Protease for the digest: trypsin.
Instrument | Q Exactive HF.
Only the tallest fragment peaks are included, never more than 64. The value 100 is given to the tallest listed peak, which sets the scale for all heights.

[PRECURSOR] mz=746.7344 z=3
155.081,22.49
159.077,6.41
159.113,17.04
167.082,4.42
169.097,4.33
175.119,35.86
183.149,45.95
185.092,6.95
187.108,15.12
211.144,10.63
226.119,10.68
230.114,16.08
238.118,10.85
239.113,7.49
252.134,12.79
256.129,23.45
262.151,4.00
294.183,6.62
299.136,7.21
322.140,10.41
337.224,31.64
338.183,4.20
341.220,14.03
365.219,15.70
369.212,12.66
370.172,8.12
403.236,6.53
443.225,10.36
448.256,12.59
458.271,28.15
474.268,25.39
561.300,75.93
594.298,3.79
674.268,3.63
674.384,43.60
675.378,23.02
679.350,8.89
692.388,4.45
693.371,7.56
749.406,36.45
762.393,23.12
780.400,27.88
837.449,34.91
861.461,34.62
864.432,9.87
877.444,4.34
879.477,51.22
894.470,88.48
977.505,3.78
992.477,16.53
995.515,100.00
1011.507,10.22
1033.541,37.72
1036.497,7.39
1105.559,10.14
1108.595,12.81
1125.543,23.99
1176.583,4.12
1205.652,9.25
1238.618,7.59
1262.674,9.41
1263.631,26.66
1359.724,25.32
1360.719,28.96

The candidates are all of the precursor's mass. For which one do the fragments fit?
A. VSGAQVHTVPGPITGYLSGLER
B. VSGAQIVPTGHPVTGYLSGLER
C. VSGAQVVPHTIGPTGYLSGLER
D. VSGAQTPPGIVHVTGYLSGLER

A, peptide VSGAQVHTVPGPITGYLSGLER. Tally of matched b and y ions: 17 for A, 10 for B, 10 for C and 9 for D.

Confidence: secure
Matched peaks: 155.081 = int(PG), 159.077 = int(TG), 159.113 = a2, 169.097 = b2-18, 175.119 = y1, 183.149 = int(PI-28), 187.108 = b2, 211.144 = int(PI), 226.119 = b3-18, 239.113 = int(HT), 252.134 = int(PGP), 322.140 = int(TGY), 338.183 = int(VHT), 365.219 = int(PGPI), 369.212 = int(GPIT), 443.225 = b5, 474.268 = y4, 561.300 = y5, 674.384 = y6, 679.350 = b7, 762.393 = b8-18, 780.400 = b8, 837.449 = y7, 861.461 = b9-18, 877.444 = y8-17, 879.477 = b9, 894.470 = y8, 977.505 = y9-18, 995.515 = y9, 1033.541 = b11, 1108.595 = y10, 1205.652 = y11, 1262.674 = y12, 1359.724 = y13, 1360.719 = y13+i